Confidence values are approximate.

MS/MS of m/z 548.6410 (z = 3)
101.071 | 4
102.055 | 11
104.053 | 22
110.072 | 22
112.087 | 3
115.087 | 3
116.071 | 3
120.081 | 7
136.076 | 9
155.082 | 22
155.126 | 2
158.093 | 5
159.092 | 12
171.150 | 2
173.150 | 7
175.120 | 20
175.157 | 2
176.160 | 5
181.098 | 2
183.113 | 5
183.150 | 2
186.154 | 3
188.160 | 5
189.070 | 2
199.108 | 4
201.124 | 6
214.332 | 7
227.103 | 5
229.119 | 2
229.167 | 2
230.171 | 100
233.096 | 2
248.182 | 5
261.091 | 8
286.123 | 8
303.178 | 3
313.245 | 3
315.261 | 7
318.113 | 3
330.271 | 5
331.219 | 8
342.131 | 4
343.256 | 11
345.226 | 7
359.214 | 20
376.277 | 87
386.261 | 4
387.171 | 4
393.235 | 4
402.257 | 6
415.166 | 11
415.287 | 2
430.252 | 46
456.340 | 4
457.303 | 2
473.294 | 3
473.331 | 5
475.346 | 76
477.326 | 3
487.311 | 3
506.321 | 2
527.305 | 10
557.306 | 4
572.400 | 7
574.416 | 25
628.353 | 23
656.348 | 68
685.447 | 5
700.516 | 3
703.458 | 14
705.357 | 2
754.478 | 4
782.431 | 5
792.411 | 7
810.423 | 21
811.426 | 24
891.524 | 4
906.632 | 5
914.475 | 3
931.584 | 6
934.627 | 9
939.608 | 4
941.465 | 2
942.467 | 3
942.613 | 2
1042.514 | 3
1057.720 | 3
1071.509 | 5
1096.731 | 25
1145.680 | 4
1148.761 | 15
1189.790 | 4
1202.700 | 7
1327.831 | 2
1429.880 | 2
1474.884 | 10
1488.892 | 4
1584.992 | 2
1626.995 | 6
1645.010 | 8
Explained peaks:
m/z 376.277: y1
m/z 475.346: y2
m/z 574.416: y3
m/z 703.458: y4
m/z 891.524: y6
m/z 359.214: b1
m/z 430.252: b2
m/z 527.305: b3
m/z 656.348: b4
m/z 810.423: b6
m/z 941.465: b7
m/z 685.447: y4-H2O
m/z 792.411: b6-H2O
m/z 331.219: a1
m/z 402.257: a2
m/z 628.353: a4
m/z 782.431: a6
m/z 155.082: int PG
m/z 189.070: int GM
m/z 199.108: int PE-CO
m/z 201.124: int EV-CO
m/z 227.103: int PE
m/z 229.119: int EV
m/z 233.096: int ME-CO
m/z 261.091: int ME
m/z 286.123: int PGM
m/z 318.113: int GME
m/z 415.166: int EPGM
m/z 102.055: imm. E
m/z 104.053: imm. M
m/z 230.171: cleaved tag
Proposed peptides:
  [TMT6plex]-EAPEPGMEVVK[TMT6plex], 99%
Mods: a TMT 6/10/11-plex tag on the N-terminus and a TMT 6/10/11-plex tag on K11; Formula: C67[13C]8H124N14[15N]2O22S; Monoisotopic mass: 1642.9006 Da; Error: +0.4 ppm; Intensity explained: 62%; Cleavages seen: 10 of 10; Organism: Homo sapiens; Residues the ladder does not order: none

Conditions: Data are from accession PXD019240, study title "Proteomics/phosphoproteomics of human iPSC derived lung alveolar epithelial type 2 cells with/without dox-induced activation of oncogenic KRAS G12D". The analysed material came from Homo sapiens. Experimental condition: strain: iPSC line with NKX2-1 GFP and SFTPC tdTomato reporters; material: iPSC-derived alveolar epithelial type 2 cells; genotype: doxycycline-inducible KRAS G12D in AAVS1; extract: whole proteome; tmt mix: doxycycline vs vehicle. The protein sample was treated with trypsin for digestion. Instrument used: Q Exactive HF-X. These are deconvoluted peaks, so an ion of higher charge, the precursor included, can appear at its 1+ m/z.